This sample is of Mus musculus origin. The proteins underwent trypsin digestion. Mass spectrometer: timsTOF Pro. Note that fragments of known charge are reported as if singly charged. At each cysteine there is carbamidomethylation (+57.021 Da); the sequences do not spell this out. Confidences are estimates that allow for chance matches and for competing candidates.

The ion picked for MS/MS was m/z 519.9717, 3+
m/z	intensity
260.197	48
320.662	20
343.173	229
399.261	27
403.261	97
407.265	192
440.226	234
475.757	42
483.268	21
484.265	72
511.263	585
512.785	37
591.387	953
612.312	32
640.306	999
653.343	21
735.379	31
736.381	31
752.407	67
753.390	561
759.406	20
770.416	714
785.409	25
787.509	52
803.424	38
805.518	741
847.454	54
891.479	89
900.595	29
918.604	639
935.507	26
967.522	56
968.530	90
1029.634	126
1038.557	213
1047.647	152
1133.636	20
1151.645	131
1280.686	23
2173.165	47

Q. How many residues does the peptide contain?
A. Number of residues: 13.

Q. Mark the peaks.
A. 260.20 -> y2 +LK | 407.27 -> y3 +F | 591.39 -> y5 +AI | 805.52 -> y6 +K(hib) | 403.26 -> y6++ | 918.60 -> y7 +L | 1047.65 -> y8 +E | 343.17 -> b3 +RAD | 440.23 -> b4 +P | 511.26 -> b5 +A | 640.31 -> b6 +E | 753.39 -> b7 +L | 967.52 -> b8 +K(hib) | 484.27 -> b8++ | 1038.56 -> b9 +A | 1151.65 -> b10 +I | 1029.63 -> y8-H2O | 735.38 -> b7-H2O | 1133.64 -> b10-H2O | 483.27 -> a5 | 612.31 -> a6 | 399.26 -> LK(hib)A internal

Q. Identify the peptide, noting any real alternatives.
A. {"RADPAELK(hib)AIFLK": "90%"}

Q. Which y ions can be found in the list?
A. y2, y3, y5, y6, y7 and y8.

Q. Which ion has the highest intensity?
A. Identity of m/z 640.306: b6 - the first 6 residues (RADPAE), charge 1+.

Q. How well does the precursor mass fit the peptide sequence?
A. Against the calculated m/z of 519.9715, the error is +0.4 ppm.